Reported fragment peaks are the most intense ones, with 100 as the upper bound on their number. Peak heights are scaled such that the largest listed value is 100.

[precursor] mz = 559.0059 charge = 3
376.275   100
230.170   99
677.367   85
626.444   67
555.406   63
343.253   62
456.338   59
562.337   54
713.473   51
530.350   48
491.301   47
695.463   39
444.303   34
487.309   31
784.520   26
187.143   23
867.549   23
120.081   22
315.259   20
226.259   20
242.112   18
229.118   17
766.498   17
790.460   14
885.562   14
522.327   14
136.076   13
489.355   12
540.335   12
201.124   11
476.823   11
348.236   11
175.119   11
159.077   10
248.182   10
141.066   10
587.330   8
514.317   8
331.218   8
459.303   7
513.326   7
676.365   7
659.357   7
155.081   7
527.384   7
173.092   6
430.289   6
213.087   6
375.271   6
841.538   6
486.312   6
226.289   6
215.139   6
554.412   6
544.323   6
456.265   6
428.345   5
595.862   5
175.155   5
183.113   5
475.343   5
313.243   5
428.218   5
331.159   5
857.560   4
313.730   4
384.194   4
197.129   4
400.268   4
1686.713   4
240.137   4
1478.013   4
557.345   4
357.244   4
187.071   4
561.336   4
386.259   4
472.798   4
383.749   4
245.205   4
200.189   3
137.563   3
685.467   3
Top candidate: [TMT6plex]-LIVASATLDADK[TMT6plex]
Confidence in the match: very strong, 99%
Mods: a TMT 6/10/11-plex tag on the N-terminus and a TMT 6/10/11-plex tag on K12; Molecular formula: C69[13C]8H133N15[15N]2O23; Theoretical neutral mass: 1673.9969 Da; Precursor error: -0.6 ppm; Matched intensity: 68%; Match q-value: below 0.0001; Organism: Homo sapiens; Observed mass: 1673.996 Da
Peaks accounted for: 141.066 [int. AS-H2O], 155.081 [int. AT-H2O], 159.077 [int. AS], 173.092 [int. AT], 187.071 [int. DA], 187.143 [int. TL-CO], 197.129 [int. TL-H2O], 201.124 [int. LD-CO], 215.139 [int. TL], 229.118 [int. LD], 230.170 [whole tag], 315.259 [a1], 331.159 [int. ASAT], 343.253 [b1], 376.275 [y1], 428.345 [a2], 456.338 [b2], 491.301 [y2], 544.323 [y3-H2O], 555.406 [b3], 562.337 [y3], 626.444 [b4], 659.357 [y4-H2O], 677.367 [y4], 695.463 [b5-H2O], 713.473 [b5], 766.498 [b6-H2O], 784.520 [b6], 790.460 [y5], 857.560 [a7], 867.549 [b7-H2O], 885.562 [b7]

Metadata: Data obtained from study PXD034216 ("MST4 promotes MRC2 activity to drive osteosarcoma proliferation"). Biological source: Homo sapiens. Conditions of this sample: strain: SaOS-2; material: osteosarcoma cells; tmt mix: MST4 overexpression and empty vector control, three replicates each. For digestion, trypsin was used. Acquisition details: instrument Orbitrap Fusion, fragmentation HCD.